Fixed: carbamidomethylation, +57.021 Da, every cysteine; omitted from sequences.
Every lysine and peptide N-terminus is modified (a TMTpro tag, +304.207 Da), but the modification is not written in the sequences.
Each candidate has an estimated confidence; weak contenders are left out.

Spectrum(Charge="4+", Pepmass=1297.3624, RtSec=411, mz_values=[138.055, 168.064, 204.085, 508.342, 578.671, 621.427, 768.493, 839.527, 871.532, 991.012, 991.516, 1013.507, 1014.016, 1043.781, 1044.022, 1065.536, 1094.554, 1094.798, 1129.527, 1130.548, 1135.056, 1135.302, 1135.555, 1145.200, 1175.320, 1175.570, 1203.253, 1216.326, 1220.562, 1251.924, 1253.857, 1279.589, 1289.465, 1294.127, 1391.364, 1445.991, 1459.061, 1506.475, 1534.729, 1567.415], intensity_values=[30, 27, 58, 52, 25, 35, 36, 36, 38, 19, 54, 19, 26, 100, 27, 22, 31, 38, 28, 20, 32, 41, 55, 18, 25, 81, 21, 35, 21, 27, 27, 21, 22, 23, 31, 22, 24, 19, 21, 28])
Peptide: no reliable match
Precursor neutral mass: 5185.420 Da

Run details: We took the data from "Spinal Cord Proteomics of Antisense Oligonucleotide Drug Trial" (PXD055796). Sample: Homo sapiens. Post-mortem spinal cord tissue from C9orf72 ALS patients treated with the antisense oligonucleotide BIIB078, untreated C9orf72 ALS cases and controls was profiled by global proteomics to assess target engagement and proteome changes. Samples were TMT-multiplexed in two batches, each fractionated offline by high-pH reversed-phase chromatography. Recorded for this sample: run type: fraction series; material: spinal cord tissue; extract: high-pH reversed-phase peptide fraction; fraction: 62. Protein digestion was performed with trypsin. These are HCD spectra acquired on Orbitrap Astral.